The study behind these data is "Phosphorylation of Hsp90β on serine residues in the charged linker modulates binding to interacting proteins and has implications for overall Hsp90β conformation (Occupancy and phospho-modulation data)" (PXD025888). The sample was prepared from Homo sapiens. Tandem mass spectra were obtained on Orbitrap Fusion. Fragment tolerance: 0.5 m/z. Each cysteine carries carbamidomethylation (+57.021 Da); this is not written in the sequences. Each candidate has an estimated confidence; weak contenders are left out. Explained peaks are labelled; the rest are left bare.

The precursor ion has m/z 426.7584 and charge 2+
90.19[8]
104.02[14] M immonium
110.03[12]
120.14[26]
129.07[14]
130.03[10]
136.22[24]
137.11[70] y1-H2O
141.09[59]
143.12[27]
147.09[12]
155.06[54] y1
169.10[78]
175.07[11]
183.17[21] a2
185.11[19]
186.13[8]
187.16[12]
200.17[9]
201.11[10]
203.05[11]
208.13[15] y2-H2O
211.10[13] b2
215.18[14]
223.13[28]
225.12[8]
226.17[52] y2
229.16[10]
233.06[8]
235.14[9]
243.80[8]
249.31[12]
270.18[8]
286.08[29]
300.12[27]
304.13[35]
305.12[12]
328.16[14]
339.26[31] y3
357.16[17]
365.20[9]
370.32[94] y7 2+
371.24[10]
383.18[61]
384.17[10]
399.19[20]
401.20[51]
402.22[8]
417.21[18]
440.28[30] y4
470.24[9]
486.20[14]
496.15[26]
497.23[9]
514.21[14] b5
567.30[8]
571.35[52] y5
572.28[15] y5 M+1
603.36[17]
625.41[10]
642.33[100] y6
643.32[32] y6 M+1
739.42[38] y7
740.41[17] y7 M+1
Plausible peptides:
1. IPAMTIAK[Label:13C(6)15N(2)] | 99%
Modifications: a heavy SILAC label on K8
Chemical formula: C32[13C]6H69N7[15N]2O10S
Error: -0.9 ppm
Intensity explained: 43%
Species: Homo sapiens
Residues the ladder does not order: none